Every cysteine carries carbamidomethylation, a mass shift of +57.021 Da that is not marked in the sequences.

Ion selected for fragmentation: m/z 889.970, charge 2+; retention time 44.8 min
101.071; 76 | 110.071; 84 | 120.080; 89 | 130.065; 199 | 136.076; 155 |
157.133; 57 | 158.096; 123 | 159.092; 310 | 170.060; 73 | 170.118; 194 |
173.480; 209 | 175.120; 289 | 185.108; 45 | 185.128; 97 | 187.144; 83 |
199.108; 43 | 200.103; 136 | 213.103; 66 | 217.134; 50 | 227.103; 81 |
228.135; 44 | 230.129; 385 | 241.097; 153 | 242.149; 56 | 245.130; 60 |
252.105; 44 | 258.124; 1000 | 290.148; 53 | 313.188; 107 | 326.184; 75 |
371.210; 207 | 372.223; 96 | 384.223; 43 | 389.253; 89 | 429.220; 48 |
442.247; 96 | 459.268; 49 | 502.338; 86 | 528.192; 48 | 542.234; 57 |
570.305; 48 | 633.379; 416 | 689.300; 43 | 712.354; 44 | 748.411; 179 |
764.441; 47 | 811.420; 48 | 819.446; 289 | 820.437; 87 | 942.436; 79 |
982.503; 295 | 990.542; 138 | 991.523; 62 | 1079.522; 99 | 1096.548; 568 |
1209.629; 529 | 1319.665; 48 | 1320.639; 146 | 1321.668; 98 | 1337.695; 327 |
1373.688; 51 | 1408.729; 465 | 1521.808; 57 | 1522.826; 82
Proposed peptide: WAIAQLNYADMLK[hydroxyisobutyryl]R
Confidence: 90%
Monoisotopic mass: 1777.9185 Da
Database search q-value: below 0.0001
Organism: Mus musculus
Precursor neutral mass: 1777.925 Da
Residues whose order the peaks leave open: W1-A2
Marked peaks:
101.071; 76 (immonium Q) | 110.071; 84 (?) | 120.080; 89 (?) | 130.065; 199 (?) | 136.076; 155 (immonium Y) |
157.133; 57 (internal-AI-CO) | 158.096; 123 (?) | 159.092; 310 (immonium W) | 170.060; 73 (?) | 170.118; 194 (?) |
173.480; 209 (?) | 175.120; 289 (y(1)+) | 185.108; 45 (?) | 185.128; 97 (internal-AI) | 187.144; 83 (?) |
199.108; 43 (?) | 200.103; 136 (internal-AQ) | 213.103; 66 (?) | 217.134; 50 (?) | 227.103; 81 (?) |
228.135; 44 (internal-LN) | 230.129; 385 (a(2)+) | 241.097; 153 (?) | 242.149; 56 (internal-QL) | 245.130; 60 (?) |
252.105; 44 (?) | 258.124; 1000 (b(2)+) | 290.148; 53 (?) | 313.188; 107 (internal-IAQ) | 326.184; 75 (?) |
371.210; 207 (b(3)+) | 372.223; 96 (y(2)-NH3+) | 384.223; 43 (internal-AIAQ) | 389.253; 89 (y(2)+) | 429.220; 48 (?) |
442.247; 96 (b(4)+) | 459.268; 49 (internal-MLK[hydroxyisobutyryl]) | 502.338; 86 (y(3)+) | 528.192; 48 (?) | 542.234; 57 (?) |
570.305; 48 (b(5)+) | 633.379; 416 (y(4)+) | 689.300; 43 (?) | 712.354; 44 (?) | 748.411; 179 (y(5)+) |
764.441; 47 (?) | 811.420; 48 (?) | 819.446; 289 (y(6)+) | 820.437; 87 (?) | 942.436; 79 (?) |
982.503; 295 (y(7)+) | 990.542; 138 (?) | 991.523; 62 (?) | 1079.522; 99 (y(8)-NH3+) | 1096.548; 568 (y(8)+) |
1209.629; 529 (y(9)+) | 1319.665; 48 (?) | 1320.639; 146 (?) | 1321.668; 98 (?) | 1337.695; 327 (y(10)+) |
1373.688; 51 (?) | 1408.729; 465 (y(11)+) | 1521.808; 57 (y(12)+) | 1522.826; 82 (?)

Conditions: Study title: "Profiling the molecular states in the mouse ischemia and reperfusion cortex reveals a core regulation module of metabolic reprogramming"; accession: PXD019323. Sample: Mus musculus. Digestion: trypsin. Fragmentation was carried out by HCD, with Q Exactive Plus as the instrument.